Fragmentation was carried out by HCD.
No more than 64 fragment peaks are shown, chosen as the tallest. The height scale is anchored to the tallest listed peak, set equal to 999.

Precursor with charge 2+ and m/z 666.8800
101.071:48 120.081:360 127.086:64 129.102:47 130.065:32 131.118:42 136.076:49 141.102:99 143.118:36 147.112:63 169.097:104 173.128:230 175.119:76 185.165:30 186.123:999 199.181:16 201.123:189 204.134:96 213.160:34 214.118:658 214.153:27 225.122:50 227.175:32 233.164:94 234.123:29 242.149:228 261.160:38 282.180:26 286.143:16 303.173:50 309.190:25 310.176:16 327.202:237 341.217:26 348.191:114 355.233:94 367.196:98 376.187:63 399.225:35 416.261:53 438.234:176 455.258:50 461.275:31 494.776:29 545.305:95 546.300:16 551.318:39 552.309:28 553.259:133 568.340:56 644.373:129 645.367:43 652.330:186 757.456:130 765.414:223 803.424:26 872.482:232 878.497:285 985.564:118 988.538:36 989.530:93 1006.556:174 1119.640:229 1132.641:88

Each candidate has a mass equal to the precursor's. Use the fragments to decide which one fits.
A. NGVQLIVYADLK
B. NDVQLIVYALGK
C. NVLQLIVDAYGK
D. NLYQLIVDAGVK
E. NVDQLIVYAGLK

C, that is, NVLQLIVDAYGK. Count of matched b and y ions: 1 for A, 3 for B, 14 for C, 1 for D and 4 for E.

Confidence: 99%
Fragment matches: 147.11 y1; 204.13 y2; 367.20 y3; 438.23 y4; 553.26 y5; 652.33 y6; 765.41 y7; 878.50 y8; 1006.56 y9; 1119.64 y10; 214.12 b2; 327.20 b3; 455.26 b4; 568.34 b5; 129.10 y1-H2O; 988.54 y9-H2O; 989.53 y9-NH3; 494.78 y9-H2O 2+; 309.19 b3-H2O; 310.18 b3-NH3; 551.32 b5-NH3; 186.12 a2; 185.17 int. VL-CO; 199.18 int. LI-CO; 213.16 int. VL; 214.15 int. LQ-CO; 227.18 int. LI; 242.15 int. LQ; 341.22 int. VLQ; 355.23 int. LQL; 399.23 int. IVDA; 101.07 imm Q; 136.08 imm Y